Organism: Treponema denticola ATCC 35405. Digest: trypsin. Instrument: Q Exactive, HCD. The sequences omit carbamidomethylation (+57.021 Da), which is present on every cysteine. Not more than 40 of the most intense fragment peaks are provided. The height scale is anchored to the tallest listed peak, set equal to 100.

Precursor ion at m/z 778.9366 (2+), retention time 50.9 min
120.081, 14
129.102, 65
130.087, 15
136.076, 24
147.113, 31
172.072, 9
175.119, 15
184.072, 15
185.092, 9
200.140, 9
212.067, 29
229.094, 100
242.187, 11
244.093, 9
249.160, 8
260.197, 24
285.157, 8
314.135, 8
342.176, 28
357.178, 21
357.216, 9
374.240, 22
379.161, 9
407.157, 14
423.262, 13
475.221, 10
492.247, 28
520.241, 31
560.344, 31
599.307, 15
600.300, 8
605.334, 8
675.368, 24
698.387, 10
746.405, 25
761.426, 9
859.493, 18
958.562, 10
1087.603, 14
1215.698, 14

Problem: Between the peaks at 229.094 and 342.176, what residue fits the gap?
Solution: For a gap of 113.082, the match is leucine or isoleucine (L/I), with residue mass 113.084.

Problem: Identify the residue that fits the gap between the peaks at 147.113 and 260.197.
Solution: The observed gap, 113.084, agrees with the residue mass of leucine or isoleucine (L/I), 113.084.

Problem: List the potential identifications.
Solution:
* NNIKEVIAN[+0.9840]SVNLK (near certain, 98%)

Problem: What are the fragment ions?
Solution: {"b2": 229.094, "y1-18": 129.102, "y1": 147.113, "y5": 560.344, "b2-17": 212.067, "b3": 342.176, "y7": 746.405, "y2": 260.197, "y6": 675.368, "y3": 374.240, "y8": 859.493, "y1-17": 130.087, "y10": 1087.603, "y11": 1215.698, "y2-18": 242.187, "y9": 958.562, "b6": 698.387, "y3-17": 357.216}

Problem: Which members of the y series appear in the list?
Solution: y1, y2, y3, y5, y6, y7, y8, y9, y10 and y11.

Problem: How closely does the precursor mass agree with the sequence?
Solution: Referenced to the computed m/z of 778.9358, the error is +1.1 ppm.

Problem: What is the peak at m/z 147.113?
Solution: m/z 147.113 is identified as y1, representing the last residue (K), charge 1+.